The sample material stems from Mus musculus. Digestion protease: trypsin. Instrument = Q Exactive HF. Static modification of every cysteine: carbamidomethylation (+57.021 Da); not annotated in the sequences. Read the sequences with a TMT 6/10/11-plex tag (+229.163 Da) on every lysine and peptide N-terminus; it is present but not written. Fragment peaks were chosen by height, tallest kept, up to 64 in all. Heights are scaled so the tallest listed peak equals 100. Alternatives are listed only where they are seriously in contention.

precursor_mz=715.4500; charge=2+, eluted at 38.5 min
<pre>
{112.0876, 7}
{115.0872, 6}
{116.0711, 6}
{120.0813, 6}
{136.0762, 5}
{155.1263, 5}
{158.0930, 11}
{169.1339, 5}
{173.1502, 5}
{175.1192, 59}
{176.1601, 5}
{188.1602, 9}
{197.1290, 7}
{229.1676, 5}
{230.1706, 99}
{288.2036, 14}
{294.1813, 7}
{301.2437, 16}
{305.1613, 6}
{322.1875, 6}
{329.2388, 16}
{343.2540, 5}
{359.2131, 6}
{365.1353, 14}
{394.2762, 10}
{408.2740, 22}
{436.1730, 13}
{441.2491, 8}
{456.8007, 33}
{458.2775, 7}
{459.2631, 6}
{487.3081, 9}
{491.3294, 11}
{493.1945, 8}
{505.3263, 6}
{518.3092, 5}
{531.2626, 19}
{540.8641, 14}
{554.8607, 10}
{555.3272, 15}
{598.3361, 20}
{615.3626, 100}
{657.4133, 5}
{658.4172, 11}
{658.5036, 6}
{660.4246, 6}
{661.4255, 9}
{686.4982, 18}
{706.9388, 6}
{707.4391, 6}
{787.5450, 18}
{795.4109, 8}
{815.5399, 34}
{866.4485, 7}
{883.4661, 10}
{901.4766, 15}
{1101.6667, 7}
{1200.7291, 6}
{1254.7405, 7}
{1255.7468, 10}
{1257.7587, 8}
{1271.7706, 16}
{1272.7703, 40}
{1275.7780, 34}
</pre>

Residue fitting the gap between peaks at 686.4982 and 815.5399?
They sit 129.0417 apart, and that matches glutamate (E) (residue mass 129.0426).

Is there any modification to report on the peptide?
No, none to report.

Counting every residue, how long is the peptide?
8 residues long.

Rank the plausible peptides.
VKEPPVFR
Chance of being right: 99%
Alternative assignments: n/a

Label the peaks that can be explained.
615.3626 (y(5)); 230.1706 (whole tag); 175.1192 (y(1)); 815.5399 (b(3)); 456.8007 (b(4)^2+); 598.3361 (y(5)-17); 686.4982 (b(2)); 787.5450 (a(3)); 301.2437 (a(1)); 329.2388 (b(1)); 158.0930 (y(1)-17); 554.8607 (b(6)^2+); 487.3081 (int KE); 441.2491 (int PPVF); 112.0876 (R-17 immonium); 294.1813 (int PPV); 197.1290 (int PV); 1101.6667 (y(7)); 658.5036 (a(2)); 322.1875 (y(2)); 707.4391 (prec-17^2+ isotope); 706.9388 (prec-17^2+); 305.1613 (y(2)-17); 120.0813 (F immonium); 505.3263 (b(5)^2+); 169.1339 (int PV-28); 518.3092 (y(4))

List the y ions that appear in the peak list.
y1, y2, y4, y5 and y7.